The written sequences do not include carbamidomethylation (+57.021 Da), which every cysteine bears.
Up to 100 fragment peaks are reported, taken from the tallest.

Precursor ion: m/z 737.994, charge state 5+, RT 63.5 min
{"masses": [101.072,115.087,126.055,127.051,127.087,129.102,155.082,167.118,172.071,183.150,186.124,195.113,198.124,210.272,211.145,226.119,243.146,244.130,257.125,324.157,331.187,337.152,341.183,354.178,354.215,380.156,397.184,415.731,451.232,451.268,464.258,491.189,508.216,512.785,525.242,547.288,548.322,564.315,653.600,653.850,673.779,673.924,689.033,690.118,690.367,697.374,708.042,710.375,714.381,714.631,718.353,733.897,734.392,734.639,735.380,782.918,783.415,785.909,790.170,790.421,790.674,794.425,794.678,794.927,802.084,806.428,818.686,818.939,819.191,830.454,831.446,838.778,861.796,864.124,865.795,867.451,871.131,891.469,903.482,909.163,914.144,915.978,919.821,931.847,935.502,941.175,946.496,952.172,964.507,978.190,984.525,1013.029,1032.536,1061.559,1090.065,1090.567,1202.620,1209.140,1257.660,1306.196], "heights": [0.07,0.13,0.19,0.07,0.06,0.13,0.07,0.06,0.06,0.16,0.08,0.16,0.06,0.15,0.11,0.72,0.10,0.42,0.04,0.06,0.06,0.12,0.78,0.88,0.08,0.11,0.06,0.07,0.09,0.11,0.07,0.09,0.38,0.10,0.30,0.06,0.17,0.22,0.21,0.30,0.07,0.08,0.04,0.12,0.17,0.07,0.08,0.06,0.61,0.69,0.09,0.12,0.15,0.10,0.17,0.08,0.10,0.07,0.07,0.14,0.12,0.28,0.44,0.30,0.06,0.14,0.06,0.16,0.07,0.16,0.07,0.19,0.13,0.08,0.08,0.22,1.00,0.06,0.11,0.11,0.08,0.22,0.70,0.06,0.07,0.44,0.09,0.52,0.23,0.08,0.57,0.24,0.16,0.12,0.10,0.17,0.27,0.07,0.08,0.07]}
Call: GNPQQPLPPPAGKPQGPPPPPQGGRPHRPPQGQPPQ
Probability: 90%
Modifications: none
Molecular formula: C164H253N53O45
Backbone bonds with an ion: 15 of 35
Protein's organism: Homo sapiens
Precursor neutral mass: 3684.934 Da
Residues the ladder does not order: G1-N2, P3-Q4, P6-L7, P10-K13, P14-Q15, P21-Q33, P35-Q36
Peak annotations: y2 at 244.130 | y3 at 341.183 | y16++ at 867.451 | y17++ at 915.978 | y18++ at 964.507 | y19++ at 1013.029 | y20++ at 1061.559 | y20+++ at 708.042 | y21++ at 1090.065 | y23++ at 1202.620 | y23+++ at 802.084 | y27+++ at 919.821 | y28+++ at 952.172 | y29+++ at 984.525 | b2 at 172.071 | b4 at 397.184 | b5 at 525.242 | b7 at 735.380 | b16++ at 782.918 | b17++ at 831.446 | y2-H2O at 226.119 | y3-NH3 at 324.157 | y4-H2O at 451.232 | b4-NH3 at 380.156 | b5-NH3 at 508.216 | b7-NH3 at 718.353 | parent-H2O^5 at 734.392 | internal PQQ at 354.178 | internal KPQ at 354.215 | internal PPAGK at 451.268 | internal PPPAGK at 548.322 | internal PQQPL at 564.315 | Imm-Q at 101.072 | b16++ M+1 at 783.415 | y21++ M+1 at 1090.567

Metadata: Organism(s): Homo sapiens. Recorded for this sample: material: stimulated saliva; extract: LysC and trypsin digest; method: nano-LC C18 reversed phase, Q Exactive HF, top12 DDA HCD. Ion dissociation was performed by HCD.